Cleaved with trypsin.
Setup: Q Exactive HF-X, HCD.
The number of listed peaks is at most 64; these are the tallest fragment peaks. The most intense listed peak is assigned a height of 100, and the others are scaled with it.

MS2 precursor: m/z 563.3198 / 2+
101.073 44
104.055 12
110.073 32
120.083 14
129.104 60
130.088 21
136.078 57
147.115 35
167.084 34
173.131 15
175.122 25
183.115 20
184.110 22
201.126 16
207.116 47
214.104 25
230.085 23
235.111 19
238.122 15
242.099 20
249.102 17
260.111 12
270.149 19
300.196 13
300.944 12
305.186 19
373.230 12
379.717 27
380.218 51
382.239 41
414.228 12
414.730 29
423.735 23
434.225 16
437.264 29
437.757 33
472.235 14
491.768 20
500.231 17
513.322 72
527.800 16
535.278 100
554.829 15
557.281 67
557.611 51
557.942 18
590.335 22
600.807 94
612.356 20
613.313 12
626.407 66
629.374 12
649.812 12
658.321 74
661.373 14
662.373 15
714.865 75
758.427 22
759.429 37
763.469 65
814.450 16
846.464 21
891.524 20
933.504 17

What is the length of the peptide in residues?
A total of 10 residues.

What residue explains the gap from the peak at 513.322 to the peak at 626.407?
They sit 113.085 apart, and that matches leucine or isoleucine (L/I) (residue mass 113.084).

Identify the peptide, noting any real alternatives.
AYQHLGRPLA
ID confidence: 99%

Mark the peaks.
101.073 -> immonium Q | 110.073 -> immonium H | 136.078 -> immonium Y | 207.116 -> a2 | 235.111 -> b2 | 300.196 -> y3 | 382.239 -> y7(2+) | 437.757 -> y8-NH3(2+) | 472.235 -> a4 | 500.231 -> b4 | 513.322 -> y5 | 527.800 -> y9(2+) | 613.313 -> b5 | 626.407 -> y6 | 763.469 -> y7 | 891.524 -> y8